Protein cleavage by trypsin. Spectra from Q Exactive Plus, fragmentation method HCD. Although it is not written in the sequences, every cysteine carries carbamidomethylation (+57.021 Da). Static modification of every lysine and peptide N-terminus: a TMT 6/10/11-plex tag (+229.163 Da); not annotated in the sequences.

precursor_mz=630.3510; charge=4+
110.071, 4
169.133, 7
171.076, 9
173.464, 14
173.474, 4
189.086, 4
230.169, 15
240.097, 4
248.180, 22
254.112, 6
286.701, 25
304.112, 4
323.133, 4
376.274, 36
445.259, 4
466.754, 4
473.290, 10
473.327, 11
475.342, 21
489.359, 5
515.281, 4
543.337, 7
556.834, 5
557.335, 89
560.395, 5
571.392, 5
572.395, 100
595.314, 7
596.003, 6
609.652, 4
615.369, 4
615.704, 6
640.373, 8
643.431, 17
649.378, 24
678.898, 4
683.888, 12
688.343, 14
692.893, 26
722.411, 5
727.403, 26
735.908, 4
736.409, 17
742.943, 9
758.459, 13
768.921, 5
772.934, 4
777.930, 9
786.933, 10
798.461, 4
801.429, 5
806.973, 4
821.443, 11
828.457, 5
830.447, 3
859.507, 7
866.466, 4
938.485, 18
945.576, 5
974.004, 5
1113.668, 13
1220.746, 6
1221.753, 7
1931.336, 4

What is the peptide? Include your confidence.
KSPSSPAPSSSTSTDAPVK
Chance of being right: 99%

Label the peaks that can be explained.
- 376.27: y1
- 475.34: y2
- 572.40: y3
- 286.70: y3^2
- 643.43: y4
- 758.46: y5
- 859.51: y6
- 945.58: b5
- 473.29: b5^2
- 1113.67: b7
- 557.34: b7^2
- 649.38: b9^2
- 692.89: b10^2
- 736.41: b11^2
- 786.93: b12^2
- 830.45: b13^2
- 938.49: b15^2
- 974.00: b16^2
- 640.37: b9-H2O^2
- 683.89: b10-H2O^2
- 727.40: b11-H2O^2
- 777.93: b12-H2O^2
- 821.44: b13-H2O^2
- 171.08: internal ST-H2O
- 189.09: internal ST
- 304.11: internal STD
- 230.17: intact tag

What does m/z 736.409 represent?
m/z 736.409 is assigned as b11^2, that is, the first 11 residues (KSPSSPAPSSS), charge 2+.

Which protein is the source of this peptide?
Uncharacterized protein (CTHT_0013260, G0S1E0, Chaetomium thermophilum), residues 6 to 24.